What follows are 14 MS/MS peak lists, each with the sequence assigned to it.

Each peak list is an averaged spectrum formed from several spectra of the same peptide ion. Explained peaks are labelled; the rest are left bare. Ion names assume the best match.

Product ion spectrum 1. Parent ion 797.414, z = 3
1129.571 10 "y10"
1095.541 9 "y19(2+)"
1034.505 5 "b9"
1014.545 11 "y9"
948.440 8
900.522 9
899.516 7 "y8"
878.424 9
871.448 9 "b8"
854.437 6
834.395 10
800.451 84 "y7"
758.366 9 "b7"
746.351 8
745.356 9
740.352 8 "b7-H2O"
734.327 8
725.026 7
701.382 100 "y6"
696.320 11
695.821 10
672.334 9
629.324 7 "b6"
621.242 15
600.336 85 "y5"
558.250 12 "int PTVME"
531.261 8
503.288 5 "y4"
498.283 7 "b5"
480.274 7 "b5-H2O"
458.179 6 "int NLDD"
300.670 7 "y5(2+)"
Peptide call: SIPTVMEIYNLDDVVTPSQLR (99%)
Explained intensity: 75%
Bond coverage: 13 of 20
Order not shown by the fragments: S1-I2, P3-V5, N10-L11, S18-R21

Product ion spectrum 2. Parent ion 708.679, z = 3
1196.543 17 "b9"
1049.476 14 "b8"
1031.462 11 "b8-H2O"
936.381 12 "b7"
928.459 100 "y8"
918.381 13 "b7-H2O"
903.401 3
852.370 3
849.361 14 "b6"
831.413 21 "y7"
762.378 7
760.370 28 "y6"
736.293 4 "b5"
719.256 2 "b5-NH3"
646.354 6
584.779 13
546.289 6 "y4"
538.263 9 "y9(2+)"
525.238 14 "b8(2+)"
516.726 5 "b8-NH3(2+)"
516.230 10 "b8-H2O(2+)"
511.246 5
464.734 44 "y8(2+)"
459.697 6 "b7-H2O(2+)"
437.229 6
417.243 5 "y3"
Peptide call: QC(cam)FHYLSLFPADVEIER (99%)
Explained intensity: 89%
Bond coverage: 9 of 16
Order not shown by the fragments: Q1-Y5, D12-V13, I15-R17

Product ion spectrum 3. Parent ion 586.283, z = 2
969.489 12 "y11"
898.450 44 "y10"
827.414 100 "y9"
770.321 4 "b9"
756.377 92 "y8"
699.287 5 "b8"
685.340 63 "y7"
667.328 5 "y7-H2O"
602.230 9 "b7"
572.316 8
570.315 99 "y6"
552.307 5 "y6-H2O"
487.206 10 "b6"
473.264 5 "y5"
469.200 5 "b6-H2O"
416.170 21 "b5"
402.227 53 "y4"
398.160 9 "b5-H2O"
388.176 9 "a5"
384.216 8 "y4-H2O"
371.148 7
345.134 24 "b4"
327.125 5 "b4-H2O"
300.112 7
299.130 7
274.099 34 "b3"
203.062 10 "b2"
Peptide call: SDAAAADPAPGTK (99%)
Explained intensity: 96%
Bond coverage: 8 of 12
Order not shown by the fragments: S1-D2, P10-K13

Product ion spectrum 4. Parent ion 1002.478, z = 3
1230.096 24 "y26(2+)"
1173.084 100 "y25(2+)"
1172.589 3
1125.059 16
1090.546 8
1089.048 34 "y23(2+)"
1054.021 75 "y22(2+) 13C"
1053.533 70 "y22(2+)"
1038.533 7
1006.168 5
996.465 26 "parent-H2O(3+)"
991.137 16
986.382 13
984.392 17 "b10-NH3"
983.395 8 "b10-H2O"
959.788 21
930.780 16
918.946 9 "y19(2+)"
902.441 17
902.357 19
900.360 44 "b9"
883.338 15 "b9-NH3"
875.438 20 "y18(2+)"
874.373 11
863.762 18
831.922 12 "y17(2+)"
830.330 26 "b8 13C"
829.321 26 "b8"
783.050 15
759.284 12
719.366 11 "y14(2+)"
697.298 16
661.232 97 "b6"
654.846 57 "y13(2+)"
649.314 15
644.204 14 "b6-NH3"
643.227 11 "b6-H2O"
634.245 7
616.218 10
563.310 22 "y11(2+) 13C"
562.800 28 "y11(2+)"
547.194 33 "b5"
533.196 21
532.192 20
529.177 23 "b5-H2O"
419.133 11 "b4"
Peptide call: (ac)-SSSDQNPAATPASSGPAEPSPPGRPTAVSSR (90%)
Explained intensity: 74%
Bond coverage: 11 of 30
Order not shown by the fragments: S1-D4, P7-A8, T10-A12, G15-A17, P19-S20, P21-R31

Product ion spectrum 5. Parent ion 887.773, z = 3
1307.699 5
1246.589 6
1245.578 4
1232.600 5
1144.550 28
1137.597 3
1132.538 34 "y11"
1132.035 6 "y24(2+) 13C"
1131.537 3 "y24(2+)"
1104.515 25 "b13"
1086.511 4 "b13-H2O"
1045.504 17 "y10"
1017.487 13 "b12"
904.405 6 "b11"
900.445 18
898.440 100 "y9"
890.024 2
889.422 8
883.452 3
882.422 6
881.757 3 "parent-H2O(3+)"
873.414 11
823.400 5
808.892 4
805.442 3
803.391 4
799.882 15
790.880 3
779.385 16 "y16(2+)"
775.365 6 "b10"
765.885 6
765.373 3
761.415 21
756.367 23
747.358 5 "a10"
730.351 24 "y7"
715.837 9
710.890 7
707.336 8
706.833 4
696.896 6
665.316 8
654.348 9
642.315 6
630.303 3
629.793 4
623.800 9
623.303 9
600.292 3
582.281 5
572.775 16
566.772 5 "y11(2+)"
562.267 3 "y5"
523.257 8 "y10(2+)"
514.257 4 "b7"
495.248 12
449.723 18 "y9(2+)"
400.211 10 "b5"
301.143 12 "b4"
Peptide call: SAAAVGGGGFELSPGATVSFPAPAGWSGR (90%)
Explained intensity: 51%
Bond coverage: 12 of 28
Order not shown by the fragments: S1-A4, G8-F10, P14-V18, P21-A22, P23-A24, G25-R29

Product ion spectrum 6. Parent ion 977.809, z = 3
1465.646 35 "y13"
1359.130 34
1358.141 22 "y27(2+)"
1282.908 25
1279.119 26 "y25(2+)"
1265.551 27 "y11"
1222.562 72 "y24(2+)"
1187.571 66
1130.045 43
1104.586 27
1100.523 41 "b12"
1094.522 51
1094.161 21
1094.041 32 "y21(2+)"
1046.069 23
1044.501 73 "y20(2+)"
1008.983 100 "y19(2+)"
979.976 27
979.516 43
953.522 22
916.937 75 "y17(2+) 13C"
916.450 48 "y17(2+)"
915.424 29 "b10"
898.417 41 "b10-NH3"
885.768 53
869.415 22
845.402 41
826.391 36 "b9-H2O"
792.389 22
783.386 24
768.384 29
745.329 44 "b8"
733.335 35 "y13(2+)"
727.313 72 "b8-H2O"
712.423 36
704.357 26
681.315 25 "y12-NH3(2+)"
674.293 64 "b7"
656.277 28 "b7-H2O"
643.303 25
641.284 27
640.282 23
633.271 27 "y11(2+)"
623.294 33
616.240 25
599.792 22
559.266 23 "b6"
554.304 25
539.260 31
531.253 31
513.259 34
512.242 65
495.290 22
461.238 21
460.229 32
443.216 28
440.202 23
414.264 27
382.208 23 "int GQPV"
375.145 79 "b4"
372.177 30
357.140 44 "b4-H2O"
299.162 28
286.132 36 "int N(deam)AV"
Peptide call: SEASLAN(deam)AVAGQPVAVSIEAGGDNFQHYK (90%)
Explained intensity: 49%
Bond coverage: 11 of 28
Order not shown by the fragments: S1-E2, A3-S4, G11-Q12, P13-V16, S17-I18, E19-K29

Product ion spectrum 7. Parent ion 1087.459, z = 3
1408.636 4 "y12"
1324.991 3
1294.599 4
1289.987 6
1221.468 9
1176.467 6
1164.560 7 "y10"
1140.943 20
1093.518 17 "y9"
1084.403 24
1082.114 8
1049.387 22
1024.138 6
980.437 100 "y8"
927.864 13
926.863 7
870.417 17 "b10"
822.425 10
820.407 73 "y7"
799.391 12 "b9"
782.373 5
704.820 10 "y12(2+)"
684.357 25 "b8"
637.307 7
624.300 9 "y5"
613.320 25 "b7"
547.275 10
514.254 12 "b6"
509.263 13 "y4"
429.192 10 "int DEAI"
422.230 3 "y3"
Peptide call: SGLGAQVADADC(cam)DEQDGYDEAIC(cam)PVDSFQK (90%)
Explained intensity: 68%
Bond coverage: 13 of 29
Order not shown by the fragments: S1-Q6, D11-Y18, D19-E20, P24-V25, F28-K30

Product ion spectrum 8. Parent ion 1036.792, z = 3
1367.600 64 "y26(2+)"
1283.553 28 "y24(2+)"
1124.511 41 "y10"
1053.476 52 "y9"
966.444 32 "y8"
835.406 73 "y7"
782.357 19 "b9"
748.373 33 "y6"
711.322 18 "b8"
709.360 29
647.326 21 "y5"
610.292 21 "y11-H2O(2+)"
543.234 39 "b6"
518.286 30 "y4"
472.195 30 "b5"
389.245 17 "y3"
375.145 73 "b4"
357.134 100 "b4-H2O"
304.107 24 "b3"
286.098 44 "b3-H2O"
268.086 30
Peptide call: (ac)-SSSAPAPAAMAVDDAEDDQLASMSTEEITR (90%)
Explained intensity: 93%
Bond coverage: 14 of 29
Order not shown by the fragments: S1-S3, P7-A8, M10-L20, I28-R30

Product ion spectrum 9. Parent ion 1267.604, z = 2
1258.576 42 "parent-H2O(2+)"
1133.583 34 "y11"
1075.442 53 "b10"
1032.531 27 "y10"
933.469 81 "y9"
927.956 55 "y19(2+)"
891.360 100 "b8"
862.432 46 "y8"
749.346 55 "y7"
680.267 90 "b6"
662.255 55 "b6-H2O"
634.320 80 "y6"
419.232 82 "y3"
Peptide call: TLMSSC(cam)PNPSPASATVALDGGTPFR (90%)
Explained intensity: 100%
Bond coverage: 10 of 24
Order not shown by the fragments: T1-C6, P7-N8, P9-S10, P11-A14, G20-T22, P23-R25

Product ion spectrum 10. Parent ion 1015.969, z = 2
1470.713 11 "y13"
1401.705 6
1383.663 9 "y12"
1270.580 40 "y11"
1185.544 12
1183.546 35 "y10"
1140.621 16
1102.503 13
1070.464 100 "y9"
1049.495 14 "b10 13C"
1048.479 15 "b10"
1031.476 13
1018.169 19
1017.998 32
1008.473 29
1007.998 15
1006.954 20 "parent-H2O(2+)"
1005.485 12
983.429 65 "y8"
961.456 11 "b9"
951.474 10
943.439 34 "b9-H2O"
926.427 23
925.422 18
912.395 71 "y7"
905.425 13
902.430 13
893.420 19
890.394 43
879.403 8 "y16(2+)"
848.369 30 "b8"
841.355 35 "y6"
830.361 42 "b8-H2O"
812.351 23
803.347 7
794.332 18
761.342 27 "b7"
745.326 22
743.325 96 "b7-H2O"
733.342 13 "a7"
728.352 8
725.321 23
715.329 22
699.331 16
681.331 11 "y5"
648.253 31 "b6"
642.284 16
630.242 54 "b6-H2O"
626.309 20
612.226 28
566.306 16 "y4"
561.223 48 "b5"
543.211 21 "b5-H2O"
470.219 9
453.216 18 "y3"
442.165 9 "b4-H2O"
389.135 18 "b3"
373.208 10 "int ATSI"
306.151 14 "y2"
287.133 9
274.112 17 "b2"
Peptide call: SWDATSISLSAAC(cam)DLFMR (99%)
Explained intensity: 64%
Bond coverage: 14 of 17
Order not shown by the fragments: S1-W2, A4-T5, M17-R18

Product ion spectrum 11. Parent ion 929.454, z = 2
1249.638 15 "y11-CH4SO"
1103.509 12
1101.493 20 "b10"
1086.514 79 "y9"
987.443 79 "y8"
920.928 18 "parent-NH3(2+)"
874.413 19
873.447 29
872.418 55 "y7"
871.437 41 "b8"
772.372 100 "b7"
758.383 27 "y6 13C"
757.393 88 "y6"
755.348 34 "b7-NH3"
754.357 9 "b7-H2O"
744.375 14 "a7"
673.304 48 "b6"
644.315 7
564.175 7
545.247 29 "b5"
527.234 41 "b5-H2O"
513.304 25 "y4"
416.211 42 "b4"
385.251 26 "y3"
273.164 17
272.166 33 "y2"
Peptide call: SQVTEQVVDDPM(ox)QIPR (99%)
Explained intensity: 90%
Bond coverage: 10 of 15
Order not shown by the fragments: S1-T4, P11-M12, P15-R16

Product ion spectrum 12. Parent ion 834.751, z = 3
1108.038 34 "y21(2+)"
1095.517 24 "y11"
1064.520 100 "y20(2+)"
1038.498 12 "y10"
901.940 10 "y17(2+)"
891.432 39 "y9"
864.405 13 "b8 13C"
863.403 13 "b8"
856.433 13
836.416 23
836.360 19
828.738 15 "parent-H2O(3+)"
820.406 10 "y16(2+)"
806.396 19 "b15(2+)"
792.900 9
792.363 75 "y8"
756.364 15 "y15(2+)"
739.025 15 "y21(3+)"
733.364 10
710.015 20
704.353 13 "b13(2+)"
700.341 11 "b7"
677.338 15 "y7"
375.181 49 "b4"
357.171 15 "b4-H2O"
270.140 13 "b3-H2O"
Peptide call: SSLSPDLYKPTFAGFVDADISSGK (90%)
Explained intensity: 84%
Bond coverage: 10 of 23
Order not shown by the fragments: S1-L3, P5-L7, P10-A13, A18-K24

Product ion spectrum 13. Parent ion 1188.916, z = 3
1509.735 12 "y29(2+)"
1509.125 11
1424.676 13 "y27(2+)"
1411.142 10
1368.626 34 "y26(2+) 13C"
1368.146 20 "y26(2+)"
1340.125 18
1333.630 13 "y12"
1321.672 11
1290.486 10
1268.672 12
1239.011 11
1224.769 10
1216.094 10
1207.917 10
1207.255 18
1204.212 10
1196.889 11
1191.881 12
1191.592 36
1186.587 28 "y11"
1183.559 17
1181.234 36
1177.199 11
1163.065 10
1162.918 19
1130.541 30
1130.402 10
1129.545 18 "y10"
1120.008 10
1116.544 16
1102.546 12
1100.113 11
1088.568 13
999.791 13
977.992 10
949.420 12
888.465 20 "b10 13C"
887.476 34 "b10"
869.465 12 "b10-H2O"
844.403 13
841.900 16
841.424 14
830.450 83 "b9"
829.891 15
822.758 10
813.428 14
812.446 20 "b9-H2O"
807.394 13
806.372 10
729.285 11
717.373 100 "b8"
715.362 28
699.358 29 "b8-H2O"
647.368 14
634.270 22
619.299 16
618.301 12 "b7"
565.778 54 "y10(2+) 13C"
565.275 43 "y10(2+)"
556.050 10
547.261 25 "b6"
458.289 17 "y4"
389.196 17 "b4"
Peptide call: STVTSAAVIGPNANDGMALIANYFGPPC(cam)ESTTPLK (90%)
Explained intensity: 49%
Bond coverage: 10 of 34
Order not shown by the fragments: S1-T4, S5-A6, P11-Y23, P26-T31, T32-K35

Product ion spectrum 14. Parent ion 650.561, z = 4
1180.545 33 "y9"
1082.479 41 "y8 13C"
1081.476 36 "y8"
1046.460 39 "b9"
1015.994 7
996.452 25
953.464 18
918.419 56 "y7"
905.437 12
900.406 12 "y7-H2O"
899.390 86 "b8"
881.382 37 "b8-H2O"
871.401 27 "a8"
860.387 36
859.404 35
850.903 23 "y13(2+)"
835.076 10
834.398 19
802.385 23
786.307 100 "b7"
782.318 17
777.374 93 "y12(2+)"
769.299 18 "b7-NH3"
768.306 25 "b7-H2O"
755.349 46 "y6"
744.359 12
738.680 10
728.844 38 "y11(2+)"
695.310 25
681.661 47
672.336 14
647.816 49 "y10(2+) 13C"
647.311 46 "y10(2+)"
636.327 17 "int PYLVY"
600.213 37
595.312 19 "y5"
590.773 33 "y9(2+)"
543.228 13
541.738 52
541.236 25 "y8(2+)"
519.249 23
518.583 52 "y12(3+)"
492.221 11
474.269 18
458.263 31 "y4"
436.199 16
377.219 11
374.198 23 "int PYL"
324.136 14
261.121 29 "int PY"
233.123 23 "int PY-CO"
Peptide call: SVSC(cam)HQSLFPYLVYYC(cam)HSVPR (99%)
Explained intensity: 68%
Bond coverage: 11 of 20
Order not shown by the fragments: S1-S7, S18-R21

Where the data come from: Biological source: Zea mays. The experiment used CID for fragmentation.